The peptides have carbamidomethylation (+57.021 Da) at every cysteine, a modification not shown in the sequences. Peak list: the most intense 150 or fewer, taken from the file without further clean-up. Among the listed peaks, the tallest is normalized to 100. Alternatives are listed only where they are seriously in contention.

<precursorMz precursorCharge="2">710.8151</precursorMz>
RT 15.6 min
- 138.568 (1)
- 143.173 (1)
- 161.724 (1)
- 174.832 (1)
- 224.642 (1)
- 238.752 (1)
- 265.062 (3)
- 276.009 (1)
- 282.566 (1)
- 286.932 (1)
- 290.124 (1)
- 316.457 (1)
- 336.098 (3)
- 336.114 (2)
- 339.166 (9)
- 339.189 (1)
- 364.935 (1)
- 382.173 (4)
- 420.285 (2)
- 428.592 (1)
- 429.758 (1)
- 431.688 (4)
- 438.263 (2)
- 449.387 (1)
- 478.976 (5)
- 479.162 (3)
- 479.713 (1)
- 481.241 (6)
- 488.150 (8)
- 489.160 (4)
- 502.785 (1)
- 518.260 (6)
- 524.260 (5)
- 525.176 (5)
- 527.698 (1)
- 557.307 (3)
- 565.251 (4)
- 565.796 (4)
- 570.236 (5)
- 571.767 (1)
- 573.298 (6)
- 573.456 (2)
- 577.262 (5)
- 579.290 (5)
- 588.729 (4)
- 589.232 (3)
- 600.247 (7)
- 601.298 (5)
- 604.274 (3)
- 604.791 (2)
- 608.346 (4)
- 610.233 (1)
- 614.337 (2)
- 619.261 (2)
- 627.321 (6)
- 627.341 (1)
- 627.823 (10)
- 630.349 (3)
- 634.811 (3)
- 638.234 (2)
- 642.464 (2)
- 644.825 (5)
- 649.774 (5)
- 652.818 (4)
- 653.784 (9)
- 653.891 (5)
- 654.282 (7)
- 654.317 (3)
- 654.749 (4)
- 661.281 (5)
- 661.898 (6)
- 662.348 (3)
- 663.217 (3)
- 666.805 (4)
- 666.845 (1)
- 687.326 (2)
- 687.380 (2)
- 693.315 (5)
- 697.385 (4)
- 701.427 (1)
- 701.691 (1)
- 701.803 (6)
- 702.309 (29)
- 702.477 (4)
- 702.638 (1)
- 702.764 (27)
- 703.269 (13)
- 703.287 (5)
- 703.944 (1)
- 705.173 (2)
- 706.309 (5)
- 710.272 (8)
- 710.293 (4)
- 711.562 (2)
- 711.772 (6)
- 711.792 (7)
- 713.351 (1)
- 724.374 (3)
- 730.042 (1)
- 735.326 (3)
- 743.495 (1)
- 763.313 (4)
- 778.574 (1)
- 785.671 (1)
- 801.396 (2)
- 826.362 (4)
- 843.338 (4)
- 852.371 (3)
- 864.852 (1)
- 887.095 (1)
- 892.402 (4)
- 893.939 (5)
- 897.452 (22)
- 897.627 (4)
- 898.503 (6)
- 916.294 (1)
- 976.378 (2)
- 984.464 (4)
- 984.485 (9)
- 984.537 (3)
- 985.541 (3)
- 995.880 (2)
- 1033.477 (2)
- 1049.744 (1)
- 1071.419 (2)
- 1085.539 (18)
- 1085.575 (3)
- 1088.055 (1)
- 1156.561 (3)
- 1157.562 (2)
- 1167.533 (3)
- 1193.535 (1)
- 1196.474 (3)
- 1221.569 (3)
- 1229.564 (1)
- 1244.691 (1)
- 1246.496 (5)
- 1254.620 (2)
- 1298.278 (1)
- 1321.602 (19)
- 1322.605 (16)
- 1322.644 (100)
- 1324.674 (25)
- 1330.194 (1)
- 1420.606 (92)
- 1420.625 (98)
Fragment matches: 265.062 = b2, 336.098 = b3, 339.166 = b4-H3PO4, 627.321 = y12^2, 687.326 = y6, 701.803 = precursor-H2O^2, 702.309 = precursor-NH3^2, 897.452 = y8, 984.485 = y9, 1085.539 = y10, 1156.561 = y11, 1157.562 = y11+i, 1246.496 = b12, 1420.625 = precursor
Assignment: S(ph)PATSPISSNSHR
Match probability: 0.90
Molecular formula: C54H90N19O24P; Monoisotopic mass: 1419.6144 Da; Precursor error: +0.9 ppm; Cleavages seen: 7 of 12; Source protein: Dual E2 ubiquitin-conjugating enzyme/E3 ubiquitin-protein ligase BIRC6 (BIRC6, Q9NR09); Residues: 577-589; Species: Homo sapiens; Neutral mass: 1419.616 Da

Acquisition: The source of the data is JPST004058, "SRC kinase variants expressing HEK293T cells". The sample under study is from Homo sapiens. Proteolysis was carried out with trypsin.